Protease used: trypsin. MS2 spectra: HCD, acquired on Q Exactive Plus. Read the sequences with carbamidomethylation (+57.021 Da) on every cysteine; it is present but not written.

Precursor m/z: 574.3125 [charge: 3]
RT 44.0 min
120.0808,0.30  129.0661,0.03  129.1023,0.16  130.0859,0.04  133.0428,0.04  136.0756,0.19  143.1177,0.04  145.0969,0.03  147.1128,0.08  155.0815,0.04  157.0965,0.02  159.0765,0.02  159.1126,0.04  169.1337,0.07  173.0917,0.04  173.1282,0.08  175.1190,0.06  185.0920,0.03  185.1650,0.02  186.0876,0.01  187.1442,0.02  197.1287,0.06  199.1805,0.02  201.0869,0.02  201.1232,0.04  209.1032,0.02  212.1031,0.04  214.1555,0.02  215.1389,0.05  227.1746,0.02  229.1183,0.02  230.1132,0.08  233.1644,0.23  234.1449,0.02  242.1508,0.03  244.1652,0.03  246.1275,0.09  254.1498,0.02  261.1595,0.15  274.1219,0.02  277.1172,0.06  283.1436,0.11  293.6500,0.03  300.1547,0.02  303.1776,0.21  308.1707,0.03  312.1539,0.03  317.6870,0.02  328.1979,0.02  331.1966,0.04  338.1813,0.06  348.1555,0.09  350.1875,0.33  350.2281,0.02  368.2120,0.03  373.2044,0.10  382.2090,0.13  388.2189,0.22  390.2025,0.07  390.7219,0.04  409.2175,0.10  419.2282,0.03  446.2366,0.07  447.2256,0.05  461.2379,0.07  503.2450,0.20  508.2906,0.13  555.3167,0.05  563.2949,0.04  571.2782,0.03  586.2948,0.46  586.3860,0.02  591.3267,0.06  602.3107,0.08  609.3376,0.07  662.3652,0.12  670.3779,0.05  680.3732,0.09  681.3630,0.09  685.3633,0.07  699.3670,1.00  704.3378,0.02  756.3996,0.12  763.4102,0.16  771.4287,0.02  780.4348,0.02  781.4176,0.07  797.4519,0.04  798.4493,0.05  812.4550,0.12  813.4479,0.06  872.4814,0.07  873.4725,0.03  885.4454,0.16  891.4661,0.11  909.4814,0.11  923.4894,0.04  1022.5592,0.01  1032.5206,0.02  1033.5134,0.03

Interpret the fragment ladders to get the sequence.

With a charge of 3+, the precursor at m/z 574.3125 amounts to 1719.916 Da as a neutral molecule.

Beginning at water plus a proton (19.018), read the y ions from the C-terminus:
y1 147.1128: +128.0950 = K
y2 234.1449: +87.0321 = S
y3 331.1966: +97.0517 = P
y4 388.2189: +57.0223 = G
y5 503.2450: +115.0261 = D
y6 602.3107: +99.0657 = V
y7 699.3670: +97.0563 = P
y8 812.4550: +113.0880 = L/I
Step from the final y ion to the whole peptide (MH+): 908.47 = a stretch of undetermined residues

The b ladder begins at 1.007 (a proton) and is read from the N-terminus:
b2 201.1232: +200.1159 = possibly L/I + S, or T + V
b3 338.1813: +137.0581 = H
b4 409.2175: +71.0362 = A
b5 508.2906: +99.0731 = V
b6 609.3376: +101.0470 = T
b7 680.3732: +71.0356 = A
b8 781.4176: +101.0444 = T
b9 909.4814: +128.0638 = Q
b10 1022.5592: +113.0778 = L/I

Reading, N- to C-terminus: [200.1159]HAVTATQLPVDGPSK (unresolved stretches are given as masses). Leu and Ile weigh the same, so both are written L.

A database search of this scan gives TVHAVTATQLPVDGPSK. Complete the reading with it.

TV weighs 200.116, for the gap of 200.1159.
The peptide's calculated mass is 1719.916 Da.

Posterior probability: 99%
Annotation:
699.3670: y7+
350.1875: y7++
388.2189: y4+
503.2450: y5+
129.1023: y1-H2O+
763.4102: b8-H2O+
382.2090: b8-H2O++
508.2906: b5+
812.4550: y8+
662.3652: b7-H2O+
909.4814: b9+
891.4661: b9-H2O+
409.2175: b4+
680.3732: b7+
681.3630: y7-H2O+
147.1128: y1+
602.3107: y6+
173.1282: a2+
230.1132: internal TQ
609.3376: b6+
169.1337: internal PV-CO
781.4176: b8+
446.2366: b9-H2O++
197.1287: internal PV
591.3267: b6-H2O+
338.1813: b3+
212.1031: internal TQ-H2O
923.4894: y9-NH3+
173.0917: internal TA
130.0859: y1-NH3+
201.1232: b2+
331.1966: y3+
155.0815: internal GP
312.1539: internal PVD
242.1508: internal QL
185.0920: internal PS
145.0969: internal TA-CO
308.1707: internal VHA
214.1555: internal QL-CO
234.1449: y2+
209.1032: internal HA
157.0965: y3-H2O++
1022.5592: b10+